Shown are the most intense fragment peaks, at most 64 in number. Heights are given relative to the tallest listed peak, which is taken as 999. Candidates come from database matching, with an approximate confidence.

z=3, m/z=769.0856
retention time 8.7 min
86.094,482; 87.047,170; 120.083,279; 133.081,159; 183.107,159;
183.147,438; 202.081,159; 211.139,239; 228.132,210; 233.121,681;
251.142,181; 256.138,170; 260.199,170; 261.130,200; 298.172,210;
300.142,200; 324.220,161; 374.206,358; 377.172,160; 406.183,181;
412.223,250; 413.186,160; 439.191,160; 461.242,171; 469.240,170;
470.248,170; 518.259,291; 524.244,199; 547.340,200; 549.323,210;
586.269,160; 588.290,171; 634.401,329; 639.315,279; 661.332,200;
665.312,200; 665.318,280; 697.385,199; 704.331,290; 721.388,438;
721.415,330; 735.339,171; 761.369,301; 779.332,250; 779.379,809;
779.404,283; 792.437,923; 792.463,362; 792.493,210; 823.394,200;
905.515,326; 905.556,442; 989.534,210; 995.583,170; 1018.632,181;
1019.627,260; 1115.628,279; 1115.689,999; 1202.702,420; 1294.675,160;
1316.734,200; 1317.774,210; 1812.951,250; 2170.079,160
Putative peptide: M[Oxidation]ILSGFNPLNSPLIASSSLSLK, probability 99%
Calculated monoisotopic mass: 2304.2399 Da | Mass error: -2.1 ppm | Backbone bonds with an ion: 14 of 21 | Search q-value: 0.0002 | Stretches of unproven order: M1-I2, F6-N7, P8-L9, S18-S20, L21-K22
Fragment annotation: 1115.69 [y11], 792.44 [y8], 779.38 [b7], 86.09 [imm(L/I)], 1202.70 [y12], 374.21 [b3], 721.42 [y7], 905.52 [y9], 761.37 [b7-H2O], 518.26 [b5], 120.08 [imm(F)], 549.32 [y11-H2O²⁺], 261.13 [b2], 1316.73 [y13], 547.34 [y5], 1018.63 [y10], 461.24 [b4], 260.20 [y2]

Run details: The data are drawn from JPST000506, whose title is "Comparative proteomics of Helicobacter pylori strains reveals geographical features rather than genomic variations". The sample: organism: Helicobacter pylori. The digesting enzyme was trypsin.